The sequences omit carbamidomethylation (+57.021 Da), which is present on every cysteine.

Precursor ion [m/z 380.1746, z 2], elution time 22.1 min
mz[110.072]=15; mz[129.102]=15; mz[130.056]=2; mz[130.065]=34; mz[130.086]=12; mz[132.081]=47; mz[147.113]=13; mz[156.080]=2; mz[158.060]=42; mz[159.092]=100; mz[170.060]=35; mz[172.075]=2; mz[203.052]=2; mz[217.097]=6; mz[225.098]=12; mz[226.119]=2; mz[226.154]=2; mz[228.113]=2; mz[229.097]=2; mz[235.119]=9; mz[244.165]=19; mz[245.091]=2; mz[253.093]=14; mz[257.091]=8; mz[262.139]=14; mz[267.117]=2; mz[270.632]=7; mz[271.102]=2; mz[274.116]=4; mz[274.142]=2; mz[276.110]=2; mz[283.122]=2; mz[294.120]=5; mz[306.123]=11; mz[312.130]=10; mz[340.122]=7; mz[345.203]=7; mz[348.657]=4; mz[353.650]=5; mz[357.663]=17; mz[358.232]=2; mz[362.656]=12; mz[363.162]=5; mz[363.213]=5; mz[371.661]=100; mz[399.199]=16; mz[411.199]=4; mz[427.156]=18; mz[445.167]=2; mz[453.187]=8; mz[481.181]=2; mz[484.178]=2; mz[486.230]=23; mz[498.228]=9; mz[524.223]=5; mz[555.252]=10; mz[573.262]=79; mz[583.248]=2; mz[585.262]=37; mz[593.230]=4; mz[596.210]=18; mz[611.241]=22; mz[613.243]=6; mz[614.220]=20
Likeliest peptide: WSSHDK (confidence 98%)
Chemical formula: C33H46N10O11; Monoisotopic mass: 758.3348 Da; Mass error: -0.1 ppm; Share of listed intensity explained: 52%; From protein: Serine hydroxymethyltransferase, cytosolic (SHMT1, P34896); Protein's organism: Homo sapiens; Residues whose order the peaks leave open: none
Ion assignments:
| m/z | ion |
|---|---|
| 110.072 | imm(H) |
| 129.102 | y1-H2O |
| 130.086 | y1-NH3 |
| 147.113 | y1 |
| 159.092 | imm(W) |
| 225.098 | int. SH |
| 253.093 | int. HD |
| 262.139 | y2 |
| 274.116 | b2 |
| 294.120 | int. SSH-H2O |
| 312.130 | int. SSH |
| 340.122 | int. SHD |
| 371.661 | precursor-NH3++ |
| 399.199 | y3 |
| 427.156 | int. SSHD |
| 486.230 | y4 |
| 555.252 | y5-H2O |
| 573.262 | y5 |
| 613.243 | b5 |

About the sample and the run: The sample was prepared from Homo sapiens. Tandem mass spectra were obtained by HCD.